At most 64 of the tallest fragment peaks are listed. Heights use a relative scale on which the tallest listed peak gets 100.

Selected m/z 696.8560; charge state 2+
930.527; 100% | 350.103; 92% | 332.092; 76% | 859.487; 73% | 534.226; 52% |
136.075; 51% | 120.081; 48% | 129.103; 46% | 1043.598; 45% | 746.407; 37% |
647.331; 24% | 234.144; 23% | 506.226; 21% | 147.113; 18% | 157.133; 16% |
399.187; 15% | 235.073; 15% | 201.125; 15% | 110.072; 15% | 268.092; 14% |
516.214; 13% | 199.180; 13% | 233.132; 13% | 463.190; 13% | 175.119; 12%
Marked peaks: 129.103: y1-H2O+, 147.113: y1+, 234.144: y2+, 235.073: internal SM(ox), 332.092: b3-H2O+, 350.103: b3+, 399.187: b4-CH4SO+, 463.190: b4+, 506.226: a5+, 516.214: b5-H2O+, 534.226: b5+, 647.331: y6+, 746.407: y7+, 859.487: y8+, 930.527: y9+, 1043.598: y10+
Best match: N(deam)SM(ox)IALVDNLASK [near certain]
Modified residues: deamidation on N1 and oxidation on M3
Molecular formula: C58H101N15O22S
Precursor mass error: +0.6 ppm
Explained intensity: 77%
Backbone bonds with an ion: 7 of 12
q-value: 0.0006
Species: Homo sapiens
Measured neutral mass: 1391.697 Da

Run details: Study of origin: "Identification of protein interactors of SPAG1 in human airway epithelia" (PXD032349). The sample originates from Homo sapiens. Enzyme used for proteolysis: trypsin. Peptides were fragmented with HCD and the spectra were recorded on Q Exactive HF.